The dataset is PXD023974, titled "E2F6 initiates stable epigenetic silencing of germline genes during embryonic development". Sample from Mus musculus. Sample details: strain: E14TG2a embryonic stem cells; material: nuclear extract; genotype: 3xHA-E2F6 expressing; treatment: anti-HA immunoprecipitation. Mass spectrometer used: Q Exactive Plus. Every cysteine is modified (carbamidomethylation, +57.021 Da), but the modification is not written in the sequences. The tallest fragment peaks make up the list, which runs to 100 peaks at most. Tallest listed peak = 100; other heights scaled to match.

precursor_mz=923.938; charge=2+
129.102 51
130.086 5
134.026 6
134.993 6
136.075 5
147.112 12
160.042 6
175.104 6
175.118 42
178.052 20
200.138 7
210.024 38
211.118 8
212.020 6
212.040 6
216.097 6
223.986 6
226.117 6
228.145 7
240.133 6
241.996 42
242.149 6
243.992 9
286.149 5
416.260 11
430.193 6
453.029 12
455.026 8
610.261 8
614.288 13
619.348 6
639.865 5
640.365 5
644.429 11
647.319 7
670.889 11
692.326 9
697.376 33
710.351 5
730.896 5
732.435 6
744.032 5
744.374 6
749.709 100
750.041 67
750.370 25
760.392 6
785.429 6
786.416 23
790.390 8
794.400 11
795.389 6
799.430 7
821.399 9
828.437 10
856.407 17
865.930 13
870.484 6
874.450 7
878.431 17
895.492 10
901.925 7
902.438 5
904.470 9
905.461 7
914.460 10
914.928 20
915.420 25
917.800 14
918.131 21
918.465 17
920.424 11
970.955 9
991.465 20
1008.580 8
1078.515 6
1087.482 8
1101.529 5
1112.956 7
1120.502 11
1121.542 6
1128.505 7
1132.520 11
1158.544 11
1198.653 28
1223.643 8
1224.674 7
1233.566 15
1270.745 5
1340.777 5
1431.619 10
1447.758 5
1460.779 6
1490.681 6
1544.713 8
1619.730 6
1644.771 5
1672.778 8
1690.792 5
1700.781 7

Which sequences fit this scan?
AREQELEACSQELQR [99%]

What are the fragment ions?
mz,ion
175.118,y_1
915.420,precursor-NH3^2
914.928,precursor-H2O^2
991.465,y_8
856.407,b_7
614.288,b_5
920.424,y_7
1120.502,y_9
416.260,y_3
1431.619,b_12
1544.713,b_13
211.118,b_2-NH3
1087.482,b_9
1672.778,b_14
228.145,b_2
1490.681,y_12
760.392,y_6
1619.730,y_13
286.149,y_2-NH3
1644.771,a_14
710.351,b_6-NH3

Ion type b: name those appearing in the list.
b2, b5, b7, b9, b12, b13 and b14.

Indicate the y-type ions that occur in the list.
y1, y3, y6, y7, y8, y9, y12 and y13.